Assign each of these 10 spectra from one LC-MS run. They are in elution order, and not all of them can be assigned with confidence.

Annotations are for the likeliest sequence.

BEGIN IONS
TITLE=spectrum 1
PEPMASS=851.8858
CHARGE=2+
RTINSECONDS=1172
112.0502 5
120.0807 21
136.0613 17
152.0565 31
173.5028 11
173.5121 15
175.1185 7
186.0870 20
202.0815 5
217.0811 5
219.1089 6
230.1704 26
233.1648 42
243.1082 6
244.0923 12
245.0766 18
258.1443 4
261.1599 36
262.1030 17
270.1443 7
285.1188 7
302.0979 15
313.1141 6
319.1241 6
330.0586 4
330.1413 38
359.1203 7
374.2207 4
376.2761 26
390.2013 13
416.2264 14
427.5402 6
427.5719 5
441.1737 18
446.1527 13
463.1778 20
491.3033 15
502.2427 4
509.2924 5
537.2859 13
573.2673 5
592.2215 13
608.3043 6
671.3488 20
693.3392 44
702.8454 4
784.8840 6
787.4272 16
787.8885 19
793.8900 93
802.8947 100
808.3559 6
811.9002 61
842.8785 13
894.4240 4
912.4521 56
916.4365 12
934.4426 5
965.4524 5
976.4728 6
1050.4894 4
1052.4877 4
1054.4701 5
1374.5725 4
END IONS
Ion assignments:
y(1)+ 175.12
y(4)+ 416.23
y(7)+ 671.35
y(10)+ 912.45
b(2)+ 374.22
b(3)+ 537.29
b(5)-H3PO4+ 693.34
b(8)-H3PO4+ 934.44
a(3)+ 509.29
precursor-H3PO4++ 802.89
precursor-H2O++ 842.88
tag ion 230.17
Possible sequences:
1. [+229.1629]-SGYSS[+79.9663]PGSPGTPGSR (favoured)
2. [+229.1629]-SGYS[+79.9663]SPGSPGTPGSR (outside chance)
Same sequence; the site is what is uncertain.
Taxon: Homo sapiens

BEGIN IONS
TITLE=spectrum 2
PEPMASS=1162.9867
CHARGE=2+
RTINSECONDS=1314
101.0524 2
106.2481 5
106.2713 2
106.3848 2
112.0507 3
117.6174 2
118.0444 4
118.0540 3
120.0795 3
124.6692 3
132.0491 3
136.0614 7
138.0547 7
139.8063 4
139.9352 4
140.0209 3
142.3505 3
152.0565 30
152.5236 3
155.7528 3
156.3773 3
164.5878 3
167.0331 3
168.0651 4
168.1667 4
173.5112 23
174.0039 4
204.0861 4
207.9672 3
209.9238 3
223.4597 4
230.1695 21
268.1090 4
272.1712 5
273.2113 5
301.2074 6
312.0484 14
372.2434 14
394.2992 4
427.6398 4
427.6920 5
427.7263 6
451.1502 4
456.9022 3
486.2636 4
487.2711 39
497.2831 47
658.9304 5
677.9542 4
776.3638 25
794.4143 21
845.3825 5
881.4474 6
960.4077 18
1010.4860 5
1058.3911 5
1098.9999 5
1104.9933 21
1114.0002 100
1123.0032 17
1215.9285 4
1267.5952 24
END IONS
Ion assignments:
y(2)+ 272.17
y(5)+ 497.28
y(8)+ 794.41
y(9)+ 881.45
y(10)+ 1010.49
y(13)+ 1267.60
b(1)+ 301.21
b(2)+ 372.24
b(3)+ 487.27
b(6)+ 776.36
b(8)+ 1058.39
b(7)-H3PO4+ 845.38
b(8)-H3PO4+ 960.41
a(1)+ 273.21
precursor-H3PO4++ 1114.00
tag ion 230.17
Possible sequences:
1. [+229.1629]-AADSSDS[+79.9663]DGAEESPAEPGAPR (probable)
Mods: a TMT 6/10/11-plex tag on the N-terminus and phosphorylation on S7; Calculated monoisotopic mass: 2323.9644 Da; Error: -2.4 ppm; Taxon: Homo sapiens

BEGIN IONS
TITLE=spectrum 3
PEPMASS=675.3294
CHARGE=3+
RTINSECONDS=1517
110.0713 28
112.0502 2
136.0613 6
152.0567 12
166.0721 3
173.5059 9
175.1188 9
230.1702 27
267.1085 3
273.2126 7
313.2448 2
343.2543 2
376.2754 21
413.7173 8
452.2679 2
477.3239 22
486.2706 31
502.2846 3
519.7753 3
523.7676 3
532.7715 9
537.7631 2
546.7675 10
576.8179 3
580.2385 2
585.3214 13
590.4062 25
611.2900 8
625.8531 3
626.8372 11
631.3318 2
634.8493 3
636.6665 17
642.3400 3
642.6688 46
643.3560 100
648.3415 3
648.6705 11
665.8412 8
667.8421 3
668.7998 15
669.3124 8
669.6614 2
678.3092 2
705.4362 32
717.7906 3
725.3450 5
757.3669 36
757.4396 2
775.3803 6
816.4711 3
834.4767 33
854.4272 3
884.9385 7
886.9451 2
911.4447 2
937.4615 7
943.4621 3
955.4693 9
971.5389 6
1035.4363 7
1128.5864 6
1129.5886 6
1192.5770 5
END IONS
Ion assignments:
y(1)+ 376.28
y(2)+ 477.32
y(3)+ 590.41
y(4)+ 705.44
y(5)+ 834.48
y(6)+ 971.54
y(6)++ 486.27
y(8)++ 585.32
b(3)+ 502.28
b(11)++ 717.79
y(5)-H2O+ 816.47
y(9)-H3PO4++ 626.84
b(6)-H3PO4+ 757.37
b(7)-H3PO4+ 854.43
b(8)-H3PO4+ 955.47
b(8)-H2O+ 1035.44
b(9)-H3PO4++ 546.77
b(10)-H3PO4++ 611.29
b(11)-H3PO4++ 668.80
b(12)-H3PO4++ 725.35
a(1)+ 273.21
precursor-H3PO4+++ 642.67
precursor-NH3+++ 669.66
HE internal 267.11
PTHED internal 580.24
immonium H 110.07
tag ion 230.17
Possible sequences:
1. [+229.1629]-ASNGDT[+79.9663]PTHEDLTK[+229.1629] (secure)
Mods: a TMT 6/10/11-plex tag on the N-terminus, phosphorylation on T6 and a TMT 6/10/11-plex tag on K14; Calculated monoisotopic mass: 2022.9665 Da; Error: -0.1 ppm; Taxon: Homo sapiens

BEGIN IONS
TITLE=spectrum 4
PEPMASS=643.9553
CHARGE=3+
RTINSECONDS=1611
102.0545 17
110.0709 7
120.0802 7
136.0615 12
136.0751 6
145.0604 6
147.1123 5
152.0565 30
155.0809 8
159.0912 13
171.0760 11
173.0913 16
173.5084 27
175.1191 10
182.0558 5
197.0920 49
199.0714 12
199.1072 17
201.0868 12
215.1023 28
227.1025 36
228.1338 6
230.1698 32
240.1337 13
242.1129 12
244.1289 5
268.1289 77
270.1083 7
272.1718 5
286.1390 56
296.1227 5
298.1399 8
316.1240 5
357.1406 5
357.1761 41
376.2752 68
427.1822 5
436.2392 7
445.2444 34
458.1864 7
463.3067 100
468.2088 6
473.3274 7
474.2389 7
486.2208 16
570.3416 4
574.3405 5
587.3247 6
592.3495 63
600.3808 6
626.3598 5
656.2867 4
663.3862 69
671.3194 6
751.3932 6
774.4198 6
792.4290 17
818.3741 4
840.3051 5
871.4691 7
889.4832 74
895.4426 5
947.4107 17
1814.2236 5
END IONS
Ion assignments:
y(1)+ 376.28
y(2)+ 463.31
y(3)+ 592.35
y(4)+ 663.39
y(5)+ 792.43
y(6)+ 889.48
y(6)++ 445.24
b(2)+ 215.10
b(3)+ 286.14
b(4)+ 357.18
b(5)+ 486.22
y(3)-H2O+ 574.34
y(5)-H2O+ 774.42
y(6)-H2O+ 871.47
y(6)-H2O++ 436.24
b(2)-H2O+ 197.09
b(3)-H2O+ 268.13
b(5)-H2O+ 468.21
b(7)-H2O+ 656.29
TA-H2O internal 155.08
TA internal 173.09
EP-CO internal 199.11
AE internal 201.09
EP internal 227.10
TAA internal 244.13
PEA internal 298.14
EPEA internal 427.18
immonium E 102.05
tag ion 230.17
Possible sequences:
1. [+42.0106]-ATAAETSAS[+79.9663]EPEAESK[+229.1629] (uncertain)
2. [+42.0106]-ATAAETS[+79.9663]ASEPEAESK[+229.1629] (outside chance)
3. [+42.0106]-ATAAET[+79.9663]SASEPEAESK[+229.1629] (outside chance)
Same sequence; the site is what is uncertain.
Taxon: Homo sapiens

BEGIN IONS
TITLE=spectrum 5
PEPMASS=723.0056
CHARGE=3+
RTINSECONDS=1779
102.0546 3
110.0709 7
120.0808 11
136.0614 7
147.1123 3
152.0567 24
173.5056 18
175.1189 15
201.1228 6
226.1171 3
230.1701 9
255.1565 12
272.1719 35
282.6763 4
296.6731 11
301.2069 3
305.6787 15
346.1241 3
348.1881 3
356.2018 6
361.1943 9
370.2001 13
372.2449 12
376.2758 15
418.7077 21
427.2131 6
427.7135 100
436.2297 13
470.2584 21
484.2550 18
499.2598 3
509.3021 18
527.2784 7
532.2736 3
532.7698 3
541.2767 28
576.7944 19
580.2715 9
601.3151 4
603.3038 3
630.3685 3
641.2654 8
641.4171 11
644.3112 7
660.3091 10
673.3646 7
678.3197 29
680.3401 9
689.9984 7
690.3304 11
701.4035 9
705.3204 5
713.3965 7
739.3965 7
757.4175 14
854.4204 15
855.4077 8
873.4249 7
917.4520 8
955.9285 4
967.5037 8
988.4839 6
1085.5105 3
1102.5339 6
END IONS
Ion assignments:
y(1)+ 175.12
y(2)+ 272.17
y(5)+ 641.27
b(1)+ 301.21
b(2)+ 372.24
b(3)+ 509.30
b(3)++ 255.16
b(4)++ 305.68
b(5)+ 739.40
b(5)++ 370.20
b(6)+ 854.42
b(6)++ 427.71
b(7)+ 967.50
b(7)++ 484.26
b(8)++ 541.28
b(9)++ 576.79
y(7)-H3PO4+ 757.42
y(8)-H3PO4+ 917.45
y(9)-H3PO4+ 988.48
y(10)-H3PO4+ 1102.53
b(4)-H2O++ 296.67
b(5)-H2O++ 361.19
b(6)-H2O++ 418.71
b(8)-H2O++ 532.27
TED internal 346.12
immonium E 102.05
immonium H 110.07
tag ion 230.17
Possible sequences:
1. [+229.1629]-AAHTEDINAC[+57.0215]TLTTS[+79.9663]PR (probable)
Mods: a TMT 6/10/11-plex tag on the N-terminus, carbamidomethylation on C10 and phosphorylation on S15; Calculated monoisotopic mass: 2165.9979 Da; Error: -1.4 ppm; Taxon: Homo sapiens

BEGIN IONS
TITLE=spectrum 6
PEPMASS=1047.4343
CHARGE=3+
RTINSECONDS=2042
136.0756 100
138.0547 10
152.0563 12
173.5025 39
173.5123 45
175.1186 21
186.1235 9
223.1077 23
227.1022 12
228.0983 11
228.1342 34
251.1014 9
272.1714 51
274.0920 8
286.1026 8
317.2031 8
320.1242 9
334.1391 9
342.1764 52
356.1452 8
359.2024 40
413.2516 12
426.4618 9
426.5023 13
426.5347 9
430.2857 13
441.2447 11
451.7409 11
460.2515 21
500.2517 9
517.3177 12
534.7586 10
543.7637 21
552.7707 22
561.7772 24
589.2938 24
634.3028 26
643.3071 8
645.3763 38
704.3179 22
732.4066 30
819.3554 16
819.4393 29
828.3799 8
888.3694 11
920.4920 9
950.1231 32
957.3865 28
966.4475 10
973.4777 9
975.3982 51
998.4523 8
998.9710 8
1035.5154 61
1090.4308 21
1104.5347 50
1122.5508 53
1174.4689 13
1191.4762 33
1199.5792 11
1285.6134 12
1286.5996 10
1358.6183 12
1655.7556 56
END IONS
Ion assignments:
y(1)+ 175.12
y(2)+ 272.17
y(3)+ 359.20
y(4)+ 460.25
y(5)+ 589.29
y(6)+ 704.32
b(1)+ 317.20
b(2)+ 430.29
b(3)+ 517.32
b(4)+ 645.38
b(5)+ 732.41
b(6)+ 819.44
b(7)+ 920.49
b(8)+ 1035.52
b(9)+ 1122.55
b(10)+ 1285.61
y(3)-NH3+ 342.18
y(8)-H3PO4+ 888.37
y(9)-H3PO4+ 975.40
y(10)-H3PO4+ 1090.43
y(11)-H3PO4+ 1191.48
b(9)-H2O+ 1104.53
SY-CO internal 223.11
SY internal 251.10
immonium Y 136.08
Possible sequences:
1. [+229.1629]-SISQSSTDSYSSAASYTDSS[+79.9663]DDETSPR (probable)
2. [+229.1629]-SISQSSTDSYSSAASYTDS[+79.9663]SDDETSPR (outside chance)
Same sequence; the site is what is uncertain.
Mods: a TMT 6/10/11-plex tag on the N-terminus and phosphorylation on S20; Calculated monoisotopic mass: 3139.2829 Da; Error: -0.6 ppm; Taxon: Homo sapiens

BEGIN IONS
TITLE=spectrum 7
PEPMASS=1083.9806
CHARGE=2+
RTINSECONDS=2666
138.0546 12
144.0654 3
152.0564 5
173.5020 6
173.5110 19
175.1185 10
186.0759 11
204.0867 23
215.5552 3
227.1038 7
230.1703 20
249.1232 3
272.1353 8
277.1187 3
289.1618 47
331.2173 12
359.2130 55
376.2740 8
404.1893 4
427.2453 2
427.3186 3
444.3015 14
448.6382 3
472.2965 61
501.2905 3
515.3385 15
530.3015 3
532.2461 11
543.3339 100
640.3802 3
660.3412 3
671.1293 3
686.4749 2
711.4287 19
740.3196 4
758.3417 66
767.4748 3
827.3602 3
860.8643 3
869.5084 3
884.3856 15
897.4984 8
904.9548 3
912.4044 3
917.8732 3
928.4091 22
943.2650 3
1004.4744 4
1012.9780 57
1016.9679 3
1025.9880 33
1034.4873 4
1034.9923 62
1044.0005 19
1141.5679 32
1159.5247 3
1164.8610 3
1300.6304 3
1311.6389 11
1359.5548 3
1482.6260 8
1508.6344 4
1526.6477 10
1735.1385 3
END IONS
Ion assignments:
y(1)+ 175.12
y(2)+ 289.16
y(3)+ 404.19
y(4)+ 532.25
y(6)+ 758.34
b(1)+ 359.21
b(2)+ 472.30
b(3)+ 543.33
b(4)+ 640.38
b(5)+ 711.43
b(6)+ 897.50
b(8)+ 1141.57
y(2)-NH3+ 272.14
y(7)-H3PO4+ 827.36
y(8)-H3PO4+ 928.41
y(13)-H3PO4+ 1526.65
b(10)-H3PO4+ 1311.64
a(1)+ 331.22
a(2)+ 444.30
a(3)+ 515.34
a(6)+ 869.51
precursor-H3PO4++ 1034.99
PE internal 227.10
tag ion 230.17
Possible sequences:
1. [+229.1629]-ELAPAWEDTS[+79.9663]PEQDNR (secure)
Mods: a TMT 6/10/11-plex tag on the N-terminus and phosphorylation on S10; Calculated monoisotopic mass: 2165.9469 Da; Error: -0.1 ppm; Taxon: Homo sapiens

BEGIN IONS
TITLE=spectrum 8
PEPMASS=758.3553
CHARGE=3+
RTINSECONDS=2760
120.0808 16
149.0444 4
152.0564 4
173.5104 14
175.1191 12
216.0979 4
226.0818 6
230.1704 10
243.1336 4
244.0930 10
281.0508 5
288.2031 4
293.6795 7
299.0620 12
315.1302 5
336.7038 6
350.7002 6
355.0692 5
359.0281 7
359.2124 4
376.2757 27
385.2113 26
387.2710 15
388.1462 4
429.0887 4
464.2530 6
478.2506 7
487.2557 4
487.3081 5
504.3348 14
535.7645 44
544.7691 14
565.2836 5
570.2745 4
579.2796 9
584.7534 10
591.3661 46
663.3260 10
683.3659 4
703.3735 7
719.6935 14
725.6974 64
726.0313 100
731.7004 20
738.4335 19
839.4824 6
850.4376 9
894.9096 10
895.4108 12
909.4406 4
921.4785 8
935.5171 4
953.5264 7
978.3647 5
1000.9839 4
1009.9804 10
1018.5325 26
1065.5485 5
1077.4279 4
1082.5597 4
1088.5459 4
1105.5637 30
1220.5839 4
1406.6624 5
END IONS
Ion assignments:
y(1)+ 175.12
y(2)+ 288.20
y(3)+ 387.27
y(6)+ 703.37
y(7)+ 850.44
y(8)+ 921.48
y(9)+ 1018.53
y(10)+ 1105.56
y(11)+ 1220.58
y(12)+ 1406.66
b(1)+ 359.21
b(3)++ 293.68
b(4)++ 350.70
b(7)++ 584.75
y(10)-NH3+ 1088.55
y(10)-NH3++ 544.77
b(4)-NH3+ 683.37
b(5)-H3PO4++ 385.21
b(6)-H3PO4++ 478.25
b(7)-H3PO4++ 535.76
b(8)-H3PO4++ 579.28
b(10)-H3PO4++ 663.33
b(14)-H3PO4++ 894.91
b(16)-H3PO4++ 1000.98
precursor-H3PO4+++ 725.70
immonium F 120.08
tag ion 230.17
precursor-H3PO4+++ iso1 726.03
b(14)-H3PO4++ iso1 895.41
Possible sequences:
1. [+229.1629]-EARNS[+79.9663]WDSPAFSNDVIR (secure)
Mods: a TMT 6/10/11-plex tag on the N-terminus and phosphorylation on S5; Calculated monoisotopic mass: 2272.0477 Da; Error: -1.6 ppm; Taxon: Homo sapiens

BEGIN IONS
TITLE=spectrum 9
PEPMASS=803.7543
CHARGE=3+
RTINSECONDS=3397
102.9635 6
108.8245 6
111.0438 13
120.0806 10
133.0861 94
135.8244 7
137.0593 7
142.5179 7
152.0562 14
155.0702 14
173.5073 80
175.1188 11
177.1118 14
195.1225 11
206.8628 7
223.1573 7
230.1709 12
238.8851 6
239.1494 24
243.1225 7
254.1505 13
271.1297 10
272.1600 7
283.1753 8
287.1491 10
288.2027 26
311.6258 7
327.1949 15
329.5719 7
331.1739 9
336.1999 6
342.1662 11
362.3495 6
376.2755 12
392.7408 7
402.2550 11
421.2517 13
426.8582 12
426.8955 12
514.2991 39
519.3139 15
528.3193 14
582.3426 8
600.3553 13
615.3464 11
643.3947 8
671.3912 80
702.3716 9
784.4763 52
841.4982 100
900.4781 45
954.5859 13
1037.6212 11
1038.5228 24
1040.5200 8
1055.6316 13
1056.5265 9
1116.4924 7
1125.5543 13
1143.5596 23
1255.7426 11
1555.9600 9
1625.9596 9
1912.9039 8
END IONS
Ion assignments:
y(1)+ 175.12
y(2)+ 288.20
y(4)+ 514.30
y(5)+ 615.35
y(6)+ 702.37
y(8)+ 900.48
b(2)+ 402.26
b(4)+ 600.36
b(5)+ 671.39
b(6)+ 784.48
b(7)+ 841.50
b(8)+ 954.59
b(9)+ 1055.63
b(11)+ 1255.74
y(10)-H3PO4+ 1056.53
y(11)-H3PO4+ 1143.56
b(4)-H2O+ 582.34
b(9)-H2O+ 1037.62
a(5)+ 643.39
GIT-H2O internal 254.15
GIT internal 272.16
tag ion 230.17
Possible sequences:
1. [+229.1629]-TAPTALGITLSSS[+79.9663]PTSTPELR (probable)
2. [+229.1629]-TAPTALGITLSS[+79.9663]SPTSTPELR (outside chance)
Same sequence; the site is what is uncertain.
Mods: a TMT 6/10/11-plex tag on the N-terminus and phosphorylation on S13; Calculated monoisotopic mass: 2408.2403 Da; Error: +0.3 ppm; Taxon: Homo sapiens

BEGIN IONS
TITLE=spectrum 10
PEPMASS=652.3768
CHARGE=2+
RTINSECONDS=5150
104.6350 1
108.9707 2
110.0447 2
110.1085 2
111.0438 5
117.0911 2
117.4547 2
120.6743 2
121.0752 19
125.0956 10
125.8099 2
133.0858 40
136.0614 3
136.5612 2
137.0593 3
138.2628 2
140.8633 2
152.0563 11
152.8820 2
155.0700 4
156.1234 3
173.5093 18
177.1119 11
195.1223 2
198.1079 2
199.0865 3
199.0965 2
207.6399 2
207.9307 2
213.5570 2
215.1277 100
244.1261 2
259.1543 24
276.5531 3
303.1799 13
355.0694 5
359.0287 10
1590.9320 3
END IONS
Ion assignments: no ion series assigned
Possible sequences: not identified

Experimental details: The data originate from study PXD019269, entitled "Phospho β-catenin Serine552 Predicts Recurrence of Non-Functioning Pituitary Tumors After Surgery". The sample was obtained from Homo sapiens. Phosphoproteomic comparison of non-functioning pituitary neuroendocrine tumours grouped as non-invasive/non-recurrent, invasive and recurrent, aiming to find phosphorylation markers of recurrence after surgery. Tumour lysates were pooled per subgroup, TMT 4-plex labelled, combined, fractionated into 12 fractions and each fraction run in duplicate. The digestion used trypsin. For these measurements the instrument was LTQ Orbitrap and fragmentation was done by HCD.